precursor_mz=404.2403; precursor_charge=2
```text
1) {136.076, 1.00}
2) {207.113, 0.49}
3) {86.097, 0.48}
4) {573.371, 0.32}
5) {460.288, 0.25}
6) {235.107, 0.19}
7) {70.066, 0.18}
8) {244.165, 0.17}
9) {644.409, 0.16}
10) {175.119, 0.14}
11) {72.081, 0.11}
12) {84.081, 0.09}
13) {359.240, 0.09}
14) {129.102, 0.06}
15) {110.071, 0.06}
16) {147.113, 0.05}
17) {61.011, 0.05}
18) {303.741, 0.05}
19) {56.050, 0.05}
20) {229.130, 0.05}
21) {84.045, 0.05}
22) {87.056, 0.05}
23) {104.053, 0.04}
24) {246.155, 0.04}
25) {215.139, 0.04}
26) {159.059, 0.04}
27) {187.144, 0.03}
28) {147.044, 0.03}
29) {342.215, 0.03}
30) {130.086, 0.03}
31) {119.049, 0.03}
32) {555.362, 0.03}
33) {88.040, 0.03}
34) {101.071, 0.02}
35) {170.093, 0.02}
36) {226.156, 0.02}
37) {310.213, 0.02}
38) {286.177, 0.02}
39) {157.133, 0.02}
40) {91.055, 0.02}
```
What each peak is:
86.097	immonium L/I
136.076	immonium Y
175.119	y1
187.144	internal LT-CO
207.113	a2
215.139	internal LT
229.130	y2-NH3
235.107	b2
246.155	y2
286.177	internal ALT
342.215	y3-NH3
359.240	y3
460.288	y4
555.362	y5-H2O
573.371	y5
644.409	y6
Proposed peptide: YALTLAR, probability 0.99
Modified residues: none
Matched intensity: 72%
Bonds covered: 6 of 6
Protein: Arginine--tRNA ligase (argS, A0ABM9MSD0)
Residues: 510-516
Taxon: Fructobacillus tropaeoli
Order not shown by the fragments: none

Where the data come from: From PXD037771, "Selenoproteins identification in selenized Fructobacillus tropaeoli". Sample: Fructobacillus tropaeoli. Sample conditions: strain: CRL 2034; material: cell-free extract; medium: MRSf; time: 24 h growth; extract: size-exclusion chromatography selenium peak fraction, trypsin digest. Proteins were digested with trypsin. Fragmentation by HCD; spectra measured on Q Exactive HF.